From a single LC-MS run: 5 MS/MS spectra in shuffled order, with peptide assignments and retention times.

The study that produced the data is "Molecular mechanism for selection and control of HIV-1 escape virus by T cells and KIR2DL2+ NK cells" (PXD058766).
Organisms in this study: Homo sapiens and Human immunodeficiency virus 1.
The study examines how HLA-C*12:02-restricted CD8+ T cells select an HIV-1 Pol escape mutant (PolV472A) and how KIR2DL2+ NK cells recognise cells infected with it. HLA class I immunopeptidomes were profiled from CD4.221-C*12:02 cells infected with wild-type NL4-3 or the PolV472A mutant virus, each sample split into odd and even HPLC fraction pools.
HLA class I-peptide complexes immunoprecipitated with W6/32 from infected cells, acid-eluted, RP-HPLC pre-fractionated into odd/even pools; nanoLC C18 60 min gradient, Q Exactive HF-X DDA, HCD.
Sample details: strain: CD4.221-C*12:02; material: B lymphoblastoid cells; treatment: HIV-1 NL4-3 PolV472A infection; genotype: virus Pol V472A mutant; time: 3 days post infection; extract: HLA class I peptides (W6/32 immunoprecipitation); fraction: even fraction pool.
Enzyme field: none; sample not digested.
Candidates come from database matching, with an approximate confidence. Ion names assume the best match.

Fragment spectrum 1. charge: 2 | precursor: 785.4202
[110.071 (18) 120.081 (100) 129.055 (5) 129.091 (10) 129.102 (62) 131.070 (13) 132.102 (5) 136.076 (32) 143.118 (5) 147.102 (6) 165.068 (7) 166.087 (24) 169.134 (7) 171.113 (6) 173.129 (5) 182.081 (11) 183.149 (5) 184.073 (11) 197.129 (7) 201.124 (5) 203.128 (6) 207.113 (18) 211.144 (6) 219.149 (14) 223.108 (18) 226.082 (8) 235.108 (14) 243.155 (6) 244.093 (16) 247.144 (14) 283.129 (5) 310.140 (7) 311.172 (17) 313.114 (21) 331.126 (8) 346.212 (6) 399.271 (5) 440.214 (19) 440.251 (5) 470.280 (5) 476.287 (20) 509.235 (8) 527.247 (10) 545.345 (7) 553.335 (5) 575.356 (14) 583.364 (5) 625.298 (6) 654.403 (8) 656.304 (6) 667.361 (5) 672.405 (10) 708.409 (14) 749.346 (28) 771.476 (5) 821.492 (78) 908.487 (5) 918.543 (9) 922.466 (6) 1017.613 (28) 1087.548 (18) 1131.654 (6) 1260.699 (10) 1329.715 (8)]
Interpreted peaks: y2+ +FG (223.11), y3+ +S (310.14), y7+ (749.35), b2+ +FV (247.14), b3+ +V (346.21), b5+ +KA (545.35), b6+ +Y (708.41), b7+ +L (821.49), b8+ +P (918.54), b9+ +V (1017.61), b10+ +N (1131.65), b11+ +E (1260.70), b12-H2O+ (1329.72), a2+ (219.15), internal-PV-CO (169.13), internal-LP-CO (183.15), internal-PV (197.13), internal-AY-CO (207.11), internal-LP (211.14), internal-NE-H2O (226.08), internal-AY (235.11), internal-NE (244.09), internal-PVN (311.17), internal-NES-H2O (313.11), internal-NES (331.13), internal-PVNE (440.21), internal-KAYL (476.29), internal-PVNES (527.25), F immonium (120.08), Y immonium (136.08)
Match: FVVKAYLPVNESFG
Estimated confidence: confident
Retention time: 70.4 min

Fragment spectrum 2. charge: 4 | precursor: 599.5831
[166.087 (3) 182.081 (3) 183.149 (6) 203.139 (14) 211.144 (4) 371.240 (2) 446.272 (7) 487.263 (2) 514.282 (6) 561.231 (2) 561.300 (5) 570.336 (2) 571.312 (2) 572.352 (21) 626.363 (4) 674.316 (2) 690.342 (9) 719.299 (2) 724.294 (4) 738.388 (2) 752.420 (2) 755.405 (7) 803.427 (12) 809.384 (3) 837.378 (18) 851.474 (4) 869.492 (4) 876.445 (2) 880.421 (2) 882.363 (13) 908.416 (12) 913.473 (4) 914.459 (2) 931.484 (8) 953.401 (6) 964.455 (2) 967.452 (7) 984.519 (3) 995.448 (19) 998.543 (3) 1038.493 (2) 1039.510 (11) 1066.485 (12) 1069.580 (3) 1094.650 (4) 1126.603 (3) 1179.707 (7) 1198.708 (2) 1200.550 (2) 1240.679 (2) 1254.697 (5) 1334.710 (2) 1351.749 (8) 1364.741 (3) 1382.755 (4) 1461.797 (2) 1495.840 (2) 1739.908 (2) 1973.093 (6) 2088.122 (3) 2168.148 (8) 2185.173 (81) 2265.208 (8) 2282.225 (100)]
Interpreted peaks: y4+ (446.27), y5+ +D (561.30), y6+ +E (690.34), y7+ +L (803.43), y8+ +Q (931.48), y12+ (1334.71), y17+ (1973.09), y18+ +D (2088.12), y19+ +P (2185.17), y20+ +P (2282.23), y20++++ (571.31), b2+ +IP (211.14), b20+++ (755.41), y3-H2O+ (371.24), y8-H2O+ (913.47), y8-NH3+ (914.46), y19-NH3+ (2168.15), y20-NH3+ (2265.21), a2+ (183.15), internal-PDQQRL (738.39)
Match: IPPDQQRLIFAGKQLEDGRTL
Estimated confidence: confident
Retention time: 57.6 min

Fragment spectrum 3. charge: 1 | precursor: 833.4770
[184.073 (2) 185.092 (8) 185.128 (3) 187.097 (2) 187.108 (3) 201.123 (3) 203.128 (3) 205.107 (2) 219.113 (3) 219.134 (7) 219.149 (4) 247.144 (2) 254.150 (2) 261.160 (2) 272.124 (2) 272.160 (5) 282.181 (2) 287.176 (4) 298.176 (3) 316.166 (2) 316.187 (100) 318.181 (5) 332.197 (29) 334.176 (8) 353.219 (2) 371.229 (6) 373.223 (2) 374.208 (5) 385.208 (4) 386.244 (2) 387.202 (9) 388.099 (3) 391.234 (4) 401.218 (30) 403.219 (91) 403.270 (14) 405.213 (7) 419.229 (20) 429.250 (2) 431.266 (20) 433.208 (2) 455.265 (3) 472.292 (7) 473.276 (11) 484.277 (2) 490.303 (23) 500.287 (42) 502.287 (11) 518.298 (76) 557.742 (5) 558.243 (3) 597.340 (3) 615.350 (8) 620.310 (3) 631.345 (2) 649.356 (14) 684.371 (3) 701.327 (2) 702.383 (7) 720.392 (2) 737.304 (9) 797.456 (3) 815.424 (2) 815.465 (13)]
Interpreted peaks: y2+ +SL (219.13), y3+ +P (316.19), y4+ +S (403.22), y5+ +V (502.29), y6+ +F (649.36), y7+ +A (720.39), b2+ +LA (185.13), b3+ +F (332.20), b4+ +V (431.27), b5+ +S (518.30), b6+ +P (615.35), b7+ +S (702.38), y2-H2O+ (201.12), y3-H2O+ (298.18), y4-H2O+ (385.21), y5-H2O+ (484.28), y6-H2O+ (631.35), b5-H2O+ (500.29), b6-H2O+ (597.34), b7-H2O+ (684.37), a4+ (403.27), a5+ (490.30), parent-H2O+ (815.47), internal-SP (185.09), internal-VS (187.11), internal-AF (219.11), internal-FV-CO (219.15), internal-FV (247.14), internal-SPS (272.12), internal-FVS-H2O (316.17), internal-AFV (318.18), internal-FVS (334.18), internal-AFVS (405.21)
Match: LAFVSPSL
Estimated confidence: confident
Retention time: 74.5 min

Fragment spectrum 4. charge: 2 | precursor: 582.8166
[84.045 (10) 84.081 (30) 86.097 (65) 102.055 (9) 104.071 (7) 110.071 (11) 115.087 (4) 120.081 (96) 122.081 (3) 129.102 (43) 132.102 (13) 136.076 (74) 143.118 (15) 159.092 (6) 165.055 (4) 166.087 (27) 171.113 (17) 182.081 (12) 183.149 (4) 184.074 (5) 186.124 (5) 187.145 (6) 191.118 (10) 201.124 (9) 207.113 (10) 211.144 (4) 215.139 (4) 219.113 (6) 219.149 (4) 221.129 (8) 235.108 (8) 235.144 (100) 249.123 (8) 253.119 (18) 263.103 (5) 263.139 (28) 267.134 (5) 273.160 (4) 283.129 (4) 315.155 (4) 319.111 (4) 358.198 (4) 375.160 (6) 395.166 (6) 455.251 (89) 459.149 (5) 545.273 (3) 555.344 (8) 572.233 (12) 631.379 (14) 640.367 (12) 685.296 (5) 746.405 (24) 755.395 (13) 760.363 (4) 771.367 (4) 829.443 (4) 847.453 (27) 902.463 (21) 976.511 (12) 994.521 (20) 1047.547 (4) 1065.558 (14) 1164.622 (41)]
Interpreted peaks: y1+ +I (132.10), y5+ (631.38), y6+ +D (746.41), y7+ +T (847.45), y8+ +F (994.52), y9+ +A (1065.56), b2+ +VA (171.11), y7-H2O+ (829.44), y8-H2O+ (976.51), y9-H2O+ (1047.55), a2+ (143.12), parent+ (1164.62), E-H2O immonium (84.05), L/I immonium (86.10), E immonium (102.06), F immonium (120.08)
Match: VAFTDTERLI
Estimated confidence: confident
Retention time: 63.2 min

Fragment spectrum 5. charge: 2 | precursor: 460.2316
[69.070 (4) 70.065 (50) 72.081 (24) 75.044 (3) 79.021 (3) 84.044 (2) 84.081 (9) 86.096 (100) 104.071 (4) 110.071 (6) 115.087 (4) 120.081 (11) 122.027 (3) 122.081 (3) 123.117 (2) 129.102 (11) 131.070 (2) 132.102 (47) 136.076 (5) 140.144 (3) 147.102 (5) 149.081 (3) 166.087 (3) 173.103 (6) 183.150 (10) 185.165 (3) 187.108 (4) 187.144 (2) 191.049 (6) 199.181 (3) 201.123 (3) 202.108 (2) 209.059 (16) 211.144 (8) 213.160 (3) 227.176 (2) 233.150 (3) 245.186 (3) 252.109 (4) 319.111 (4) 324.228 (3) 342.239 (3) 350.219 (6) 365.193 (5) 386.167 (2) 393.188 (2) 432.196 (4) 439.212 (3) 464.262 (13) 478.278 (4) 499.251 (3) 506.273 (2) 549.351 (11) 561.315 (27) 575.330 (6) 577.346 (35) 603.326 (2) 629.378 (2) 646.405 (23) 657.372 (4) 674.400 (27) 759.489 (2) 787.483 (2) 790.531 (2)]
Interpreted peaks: y1+ +C (122.03), y2+ +S (209.06), b4+ (386.17), b5+ +I (499.25), y2-H2O+ (191.05), internal-PII (324.23), P immonium (70.07), V immonium (72.08), L/I immonium (86.10)
Match: SSNPIIVSC
Estimated confidence: fairly confident
Retention time: 61.1 min